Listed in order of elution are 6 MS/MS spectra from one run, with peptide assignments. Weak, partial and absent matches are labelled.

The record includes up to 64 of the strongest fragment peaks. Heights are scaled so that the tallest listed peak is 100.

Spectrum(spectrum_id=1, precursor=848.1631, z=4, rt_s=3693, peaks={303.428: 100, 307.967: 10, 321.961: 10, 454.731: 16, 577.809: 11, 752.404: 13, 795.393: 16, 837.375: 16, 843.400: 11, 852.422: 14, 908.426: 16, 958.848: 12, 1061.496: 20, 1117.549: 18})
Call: VLRGHESEVFIC[+57.0215]AWN[+0.9840]PSRDLLASGSGDSTAR selected as M+1, 35%; alternatively VLRGHESEVFIC[+57.0215]AWNPSRDLLASGSGDSTAR selected as M+2, 25%
A deamidated peptide is hard to tell from a heavier isotope of the unmodified one.
Observed mass: 3388.623 Da (M+1 peak)
Peak annotations (first sequence): 454.731: b8 2+ | 577.809: b10 2+ | 795.393: y16 2+ | 837.375: y9 | 843.400: precursor-H2O 4+ | 908.426: y10 | 1061.496: y20 2+ | 1117.549: y12-NH3

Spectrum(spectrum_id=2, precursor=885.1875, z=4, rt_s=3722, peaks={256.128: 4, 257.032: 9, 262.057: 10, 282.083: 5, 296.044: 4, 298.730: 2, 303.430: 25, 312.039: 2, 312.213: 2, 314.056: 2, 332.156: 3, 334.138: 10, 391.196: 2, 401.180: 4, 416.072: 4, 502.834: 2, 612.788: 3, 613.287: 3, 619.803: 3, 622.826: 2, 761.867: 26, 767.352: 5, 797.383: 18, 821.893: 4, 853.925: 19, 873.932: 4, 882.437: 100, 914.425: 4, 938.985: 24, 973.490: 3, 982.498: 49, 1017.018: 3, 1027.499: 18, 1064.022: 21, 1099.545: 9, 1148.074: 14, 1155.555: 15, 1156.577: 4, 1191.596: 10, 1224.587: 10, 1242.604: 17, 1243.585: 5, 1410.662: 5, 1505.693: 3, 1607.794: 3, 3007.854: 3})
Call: FADAPQHFIQSPAYSIGIAPVASYRENHYMR selected as M+1, 90%
Modifications: none | Formula: C161H234N44O45S | Calculated mass: 3535.7095 Da | Intensity explained: 81% | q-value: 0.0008 | Observed mass: 3536.721 Da (M+1 peak)
Peak annotations: 256.128: internal-SPA | 334.138: b3 | 612.788: b11-H2O 2+ | 613.287: b11-NH3 2+ | 761.867: y12 2+ | 767.352: b7 | 797.383: y13 2+ | 821.893: b15-H2O 2+ | 853.925: y14 2+ | 873.932: y15-NH3 2+ | 882.437: y15 2+ | 914.425: b8 | 938.985: y16 2+ | 973.490: y17-H2O 2+ | 982.498: y17 2+ | 1027.499: b9 | 1064.022: y18 2+ | 1099.545: y19 2+ | 1148.074: y20 2+ | 1155.555: b10 | 1191.596: y21 2+ | 1224.587: b11-H2O | 1242.604: b11 | 1410.662: b13 | 1505.693: y12-NH3 | 1607.794: b29-NH3 2+

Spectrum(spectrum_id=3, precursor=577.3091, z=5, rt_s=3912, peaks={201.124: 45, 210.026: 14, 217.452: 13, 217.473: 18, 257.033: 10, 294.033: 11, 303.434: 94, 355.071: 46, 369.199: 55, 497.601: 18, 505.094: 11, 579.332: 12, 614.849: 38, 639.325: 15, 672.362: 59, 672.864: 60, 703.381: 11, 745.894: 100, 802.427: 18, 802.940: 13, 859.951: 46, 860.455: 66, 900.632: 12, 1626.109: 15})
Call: IAHGKVDVNEVDLFDAFRVATTIHGR selected as M+2, 90%
Modifications: none | Formula: C128H202N38O38 | Calculated mass: 2879.5042 Da | Intensity explained: 62% | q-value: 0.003 | Observed mass: 2881.509 Da (M+2 peak)
Peak annotations: 369.199: y3 | 497.601: y13 3+ | 579.332: y10 2+ | 614.849: y11 2+ | 639.325: b12 2+ | 672.362: y12 2+ | 672.864: y12 2+ 13C | 703.381: b7-H2O | 745.894: y13 2+ | 802.427: y14 2+ | 859.951: y15 2+ | 860.455: y15 2+ 13C

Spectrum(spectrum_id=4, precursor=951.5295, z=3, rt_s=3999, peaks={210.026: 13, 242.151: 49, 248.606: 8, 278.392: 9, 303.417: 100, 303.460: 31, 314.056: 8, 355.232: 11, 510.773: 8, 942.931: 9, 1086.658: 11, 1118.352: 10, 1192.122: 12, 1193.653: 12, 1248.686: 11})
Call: IGALLEDNDLHFEALLATKEQLLRK selected as M+2, 60%
Observed mass: 2851.567 Da (M+2 peak)
Peak annotations: 242.151: b3 | 355.232: b4 | 1086.658: y9 | 1192.122: y20 2+ | 1248.686: y21 2+

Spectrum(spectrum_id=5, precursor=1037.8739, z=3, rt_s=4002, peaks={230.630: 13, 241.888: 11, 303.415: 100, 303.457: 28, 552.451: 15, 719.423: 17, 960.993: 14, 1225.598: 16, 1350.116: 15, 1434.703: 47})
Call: KITAFVPRDGSLNYIEENDEVLVAGFGR selected as M+2, 60%
Observed mass: 3110.600 Da (M+2 peak)
Peak annotations: 719.423: y7 | 1225.598: y22 2+ | 1434.703: y13

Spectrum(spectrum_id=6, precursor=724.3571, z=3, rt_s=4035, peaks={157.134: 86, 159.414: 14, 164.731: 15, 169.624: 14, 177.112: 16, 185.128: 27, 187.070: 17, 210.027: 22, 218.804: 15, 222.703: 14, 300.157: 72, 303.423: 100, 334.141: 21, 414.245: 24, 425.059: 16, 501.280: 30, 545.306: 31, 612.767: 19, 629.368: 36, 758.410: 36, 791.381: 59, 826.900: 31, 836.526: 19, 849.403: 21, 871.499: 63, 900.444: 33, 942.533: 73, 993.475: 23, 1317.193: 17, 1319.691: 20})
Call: ALDAFADFDDFALEKSPAAR selected as M+1, 99%
Modifications: none | Formula: C98H144N24O32 | Calculated mass: 2169.0378 Da | Intensity explained: 67% | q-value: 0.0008 | Observed mass: 2170.049 Da (M+1 peak)
Peak annotations: 157.134: a2 | 185.128: b2 | 187.070: internal-DA | 300.157: b3 | 334.141: internal-DAF | 414.245: y4 | 501.280: y5 | 545.306: y10 2+ | 629.368: y6 | 758.410: y7 | 791.381: y14 2+ | 826.900: y15 2+ | 871.499: y8 | 900.444: y16 2+ | 942.533: y9 | 993.475: y18 2+

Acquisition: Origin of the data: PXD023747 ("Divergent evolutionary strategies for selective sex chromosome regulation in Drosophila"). Taxon: Drosophila virilis. The study asks how the dosage compensation complex selects X-chromosome binding sites in Drosophila virilis compared with D. melanogaster. FLAG-tagged virilis MSL2 was affinity-purified and its interacting proteins identified by label-free mass spectrometry against FLAG-only control pull-downs, with 4 biological replicates each. FLAG pull-down; on-bead trypsin digestion, reduction, alkylation, desalting; Ultimate 3000 nanoLC, 15 cm ReproSil C18-AQ column, 50-min acetonitrile gradient; Q Exactive HF, data-dependent top-10 acquisition, label-free. Sample details: treatment: FLAG-only control pull-down; extract: anti-FLAG affinity purification, on-bead tryptic digest. The digesting enzyme was trypsin. The instrument was Q Exactive HF, and the fragmentation method was HCD.